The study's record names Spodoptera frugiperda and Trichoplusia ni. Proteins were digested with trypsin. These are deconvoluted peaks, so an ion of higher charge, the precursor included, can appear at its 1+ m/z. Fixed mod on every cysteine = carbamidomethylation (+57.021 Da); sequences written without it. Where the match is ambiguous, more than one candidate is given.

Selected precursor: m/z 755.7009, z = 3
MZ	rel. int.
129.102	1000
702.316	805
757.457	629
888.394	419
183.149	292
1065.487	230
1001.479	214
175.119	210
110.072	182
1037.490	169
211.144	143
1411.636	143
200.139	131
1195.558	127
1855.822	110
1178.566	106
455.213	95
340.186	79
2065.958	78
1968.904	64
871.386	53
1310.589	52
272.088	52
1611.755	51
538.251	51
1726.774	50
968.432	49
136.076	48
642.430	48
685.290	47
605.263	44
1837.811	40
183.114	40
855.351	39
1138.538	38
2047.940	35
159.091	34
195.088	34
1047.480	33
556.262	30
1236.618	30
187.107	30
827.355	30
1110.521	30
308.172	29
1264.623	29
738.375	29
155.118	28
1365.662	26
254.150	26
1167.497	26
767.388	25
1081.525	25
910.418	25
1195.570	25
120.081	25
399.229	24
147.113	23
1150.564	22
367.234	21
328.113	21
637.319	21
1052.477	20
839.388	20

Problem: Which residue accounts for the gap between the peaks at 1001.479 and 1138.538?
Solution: The gap comes to 137.059. The residue that fits is histidine (H), residue mass 137.059.

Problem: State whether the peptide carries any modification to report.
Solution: No, there is none to report.

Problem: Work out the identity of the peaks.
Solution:
y6: 702.316
y7: 888.394
PL-CO internal: 183.149
y8: 1001.479
y1: 175.119
Imm-H: 110.072
PL internal: 211.144
y12: 1411.636
b2: 200.139
y10: 1195.558
y16: 1855.822
PLED internal: 455.213
PLE internal: 340.186
y18: 2065.958
y17: 1968.904
y11: 1310.589
y14: 1611.755
y15: 1726.774
y6-NH3: 685.290
y5: 605.263
y16-H2O: 1837.811
b2-NH3: 183.114
y9: 1138.538
y18-H2O: 2047.940
Imm-W: 159.091
GH internal: 195.088
PLEDT internal: 556.262
a12: 1236.618
b11-NH3: 1110.521
GHL internal: 308.172
b12: 1264.623
b6-NH3: 637.319

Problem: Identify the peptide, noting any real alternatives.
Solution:
1) AKPLEDTVTDGHLWPSNNDR 98%

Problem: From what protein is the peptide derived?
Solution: Ankyrin-3 isoform X1 (LOC118280717, A0A9R0DXM4, Spodoptera frugiperda), residues 879 to 898 (shared; other genes: 1).

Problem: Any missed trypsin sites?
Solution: Count: 0.